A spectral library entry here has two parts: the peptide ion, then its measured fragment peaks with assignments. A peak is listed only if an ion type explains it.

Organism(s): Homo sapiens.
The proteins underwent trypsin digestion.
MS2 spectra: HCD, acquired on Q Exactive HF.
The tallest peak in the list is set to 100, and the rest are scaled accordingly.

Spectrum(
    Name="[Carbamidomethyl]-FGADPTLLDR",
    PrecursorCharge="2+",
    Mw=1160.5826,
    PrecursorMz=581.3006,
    x=[120.081, 175.119, 177.102, 234.123, 262.118, 357.710, 403.230, 448.182, 617.359, 714.415, 829.443, 900.478, 957.494],
    int=[26, 30, 100, 9, 33, 7, 5, 8, 6, 82, 13, 11, 18],
    label=["F immonium", "y1", "a1", "a2", "b2", "y6(2+)", "y3", "b4", "y5", "y6", "y7", "y8", "y9"]
)
Confidence in the match: 0.85

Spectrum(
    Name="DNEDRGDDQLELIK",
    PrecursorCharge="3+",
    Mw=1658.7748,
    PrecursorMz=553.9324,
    x=[101.072, 102.056, 129.102, 130.086, 147.113, 212.067, 213.051, 230.078, 242.187, 260.197, 356.217, 373.281, 502.324, 615.412, 651.341, 715.862, 726.441],
    int=[20, 21, 58, 52, 100, 22, 21, 34, 32, 44, 22, 26, 48, 36, 28, 51, 20],
    label=["Q immonium", "E immonium", "y1-H2O", "y1-NH3", "y1", "b2-H2O", "b2-NH3", "b2", "y2-H2O", "y2", "int(LEL)", "y3", "y4", "y5", "y11(2+)", "y12(2+)", "y6-NH3"]
)
Confidence in the match: 0.99

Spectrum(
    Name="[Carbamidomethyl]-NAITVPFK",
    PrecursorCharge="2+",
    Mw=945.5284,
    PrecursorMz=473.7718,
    x=[120.081, 129.102, 130.087, 144.077, 147.113, 172.072, 215.114, 217.134, 243.108, 245.129, 294.180, 391.234, 490.305, 591.350, 704.437],
    int=[8, 14, 8, 18, 24, 22, 45, 9, 31, 14, 7, 100, 10, 23, 19],
    label=["F immonium", "y1-H2O", "y1-NH3", "a1", "y1", "b1", "a2", "int(PF-CO)", "b2", "int(PF)", "y2", "y3", "y4", "y5", "y6"]
)
Confidence in the match: 0.90